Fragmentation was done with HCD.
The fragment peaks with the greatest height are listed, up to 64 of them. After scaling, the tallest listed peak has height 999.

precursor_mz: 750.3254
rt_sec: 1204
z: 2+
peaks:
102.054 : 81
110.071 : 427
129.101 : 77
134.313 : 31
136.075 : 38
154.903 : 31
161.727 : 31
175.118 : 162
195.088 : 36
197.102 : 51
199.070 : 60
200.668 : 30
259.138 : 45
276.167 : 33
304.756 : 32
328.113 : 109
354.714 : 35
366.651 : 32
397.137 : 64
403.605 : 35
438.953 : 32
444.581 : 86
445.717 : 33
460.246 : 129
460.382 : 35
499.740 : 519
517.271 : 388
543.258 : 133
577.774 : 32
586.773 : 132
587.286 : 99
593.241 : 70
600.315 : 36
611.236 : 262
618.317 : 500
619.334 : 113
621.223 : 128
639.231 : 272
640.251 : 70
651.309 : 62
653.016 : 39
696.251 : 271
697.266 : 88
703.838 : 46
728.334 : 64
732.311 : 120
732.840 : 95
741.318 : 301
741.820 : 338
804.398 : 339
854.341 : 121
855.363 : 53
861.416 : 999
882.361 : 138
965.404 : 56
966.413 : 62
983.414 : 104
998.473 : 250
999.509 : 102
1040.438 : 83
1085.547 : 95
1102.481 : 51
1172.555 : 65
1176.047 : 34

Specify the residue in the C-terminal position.
Arginine, R.

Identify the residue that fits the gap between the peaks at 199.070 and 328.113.
With a residue mass of 129.043, glutamate (E) matches the gap of 129.043.

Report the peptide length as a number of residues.
It contains 14 residues.

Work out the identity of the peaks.
175.118 = y1 +R | 276.167 = y2 +T | 460.246 = y4 +PS | 517.271 = y5 +G | 618.317 = y6 +T | 804.398 = y7 +W | 861.416 = y8 +G | 998.473 = y9 +H | 499.740 = y9^2 | 543.258 = y10^2 +S | 1172.555 = y11 +S | 586.773 = y11^2 | 199.070 = b2 +(-17.03)-QS | 328.113 = b3 +E | 639.231 = b6 +SSH | 696.251 = b7 +G | 259.138 = y2-17 | 600.315 = y6-18 | 577.774 = y11-18^2 | 397.137 = b4-18 | 621.223 = b6-18 | 611.236 = a6 | 741.318 = prec-18^2 | 741.820 = prec-17^2 | 195.088 = int HG | 102.054 = immonium E | 110.071 = immonium H

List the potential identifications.
(-17.03)-QSESSHGWTGPSTR [high]